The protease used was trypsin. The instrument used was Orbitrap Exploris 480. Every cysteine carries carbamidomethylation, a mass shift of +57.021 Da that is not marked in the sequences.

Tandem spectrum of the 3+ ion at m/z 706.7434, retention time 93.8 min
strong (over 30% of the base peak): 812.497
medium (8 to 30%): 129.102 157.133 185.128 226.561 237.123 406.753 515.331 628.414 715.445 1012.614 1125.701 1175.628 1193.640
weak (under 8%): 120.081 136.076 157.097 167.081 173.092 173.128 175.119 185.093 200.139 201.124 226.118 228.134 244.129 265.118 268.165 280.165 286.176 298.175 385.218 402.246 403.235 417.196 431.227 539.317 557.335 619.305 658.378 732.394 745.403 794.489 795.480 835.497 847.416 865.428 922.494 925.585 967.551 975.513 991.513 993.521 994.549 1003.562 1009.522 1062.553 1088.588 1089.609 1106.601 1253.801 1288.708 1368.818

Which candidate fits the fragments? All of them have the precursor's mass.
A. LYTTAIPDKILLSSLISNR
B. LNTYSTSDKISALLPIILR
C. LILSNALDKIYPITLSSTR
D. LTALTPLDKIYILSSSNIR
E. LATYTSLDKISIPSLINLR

LATYTSLDKISIPSLINLR, candidate E. The matched b and y ions number 2 for A, 2 for B, 1 for C, 3 for D and 20 for E.

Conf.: 0.99
Peaks accounted for:
175.119: y1
402.246: y3
515.331: y4
628.414: y5
715.445: y6
812.497: y7
406.753: y7(2+)
925.585: y8
1012.614: y9
1125.701: y10
1253.801: y11
1368.818: y12
835.497: y15(2+)
967.551: y17(2+)
185.128: b2
286.176: b3
865.428: b8
993.521: b9
1106.601: b10
1193.640: b11
385.218: y3-NH3
794.489: y7-H2O
994.549: y18-NH3(2+)
268.165: b3-H2O
431.227: b4-H2O
619.305: b6-H2O
732.394: b7-H2O
847.416: b8-H2O
975.513: b9-H2O
1088.588: b10-H2O
1175.628: b11-H2O
1288.708: b12-H2O
157.133: a2
157.097: int PS-CO
167.081: int PS-H2O
173.092: int AT
173.128: int SL-CO
185.093: int PS
200.139: int IN-CO
201.124: int SL
228.134: int IN
237.123: int TY-CO
244.129: int DK
265.118: int TY
280.165: int SIP-H2O
298.175: int SIP
417.196: int TSLD
136.076: immonium Y